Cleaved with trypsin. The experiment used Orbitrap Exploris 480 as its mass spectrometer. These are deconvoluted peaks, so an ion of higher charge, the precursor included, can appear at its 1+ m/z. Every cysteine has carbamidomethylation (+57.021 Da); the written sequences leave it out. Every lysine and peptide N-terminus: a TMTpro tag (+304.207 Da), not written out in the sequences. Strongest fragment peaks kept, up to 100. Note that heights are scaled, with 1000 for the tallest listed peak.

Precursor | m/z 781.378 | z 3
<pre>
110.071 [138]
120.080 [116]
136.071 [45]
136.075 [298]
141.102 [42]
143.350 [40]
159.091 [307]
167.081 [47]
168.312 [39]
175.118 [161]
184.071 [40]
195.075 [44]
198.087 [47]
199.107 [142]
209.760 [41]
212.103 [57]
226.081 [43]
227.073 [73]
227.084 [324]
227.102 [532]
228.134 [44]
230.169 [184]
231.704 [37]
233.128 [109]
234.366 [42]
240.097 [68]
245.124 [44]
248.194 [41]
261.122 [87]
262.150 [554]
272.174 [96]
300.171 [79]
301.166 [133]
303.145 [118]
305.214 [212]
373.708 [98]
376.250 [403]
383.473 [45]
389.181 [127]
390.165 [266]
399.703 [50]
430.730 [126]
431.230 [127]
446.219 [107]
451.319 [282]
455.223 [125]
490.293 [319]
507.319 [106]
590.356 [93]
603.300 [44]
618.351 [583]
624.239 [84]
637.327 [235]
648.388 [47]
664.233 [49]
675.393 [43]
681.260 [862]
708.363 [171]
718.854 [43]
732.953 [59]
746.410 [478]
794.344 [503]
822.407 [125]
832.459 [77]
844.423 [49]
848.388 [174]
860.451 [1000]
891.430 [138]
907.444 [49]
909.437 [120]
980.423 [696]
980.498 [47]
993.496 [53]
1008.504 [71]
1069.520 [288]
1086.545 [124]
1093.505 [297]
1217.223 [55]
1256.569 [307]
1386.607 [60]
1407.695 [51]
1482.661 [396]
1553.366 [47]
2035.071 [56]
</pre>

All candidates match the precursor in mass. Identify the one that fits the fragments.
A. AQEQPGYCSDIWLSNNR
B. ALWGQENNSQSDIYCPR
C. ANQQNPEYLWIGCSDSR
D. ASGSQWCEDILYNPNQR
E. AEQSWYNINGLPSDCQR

Option C. Tally of matched b and y ions: 2 for A, 4 for B, 15 for C, 2 for D and 3 for E.

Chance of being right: 99%
Identified fragments:
m/z 860.451: b5
m/z 681.260: y6
m/z 980.423: y8
m/z 618.351: b3
m/z 262.150: y2
m/z 227.102: int. PE
m/z 794.344: y7
m/z 746.410: b4
m/z 376.250: b1
m/z 1482.661: y12
m/z 490.293: b2
m/z 1256.569: y10
m/z 159.091: Imm-W
m/z 136.075: Imm-Y
m/z 1093.505: y9
m/z 1069.520: b7-NH3
m/z 390.165: int. PEY
m/z 305.214: tag ion
m/z 175.118: y1
m/z 199.107: int. PE-CO
m/z 1086.545: b7
m/z 272.174: int. LW-CO
m/z 590.356: a3
m/z 624.239: y5
m/z 300.171: int. LW
m/z 832.459: a5
m/z 212.103: int. NP
m/z 664.233: y6-NH3
m/z 245.124: y2-NH3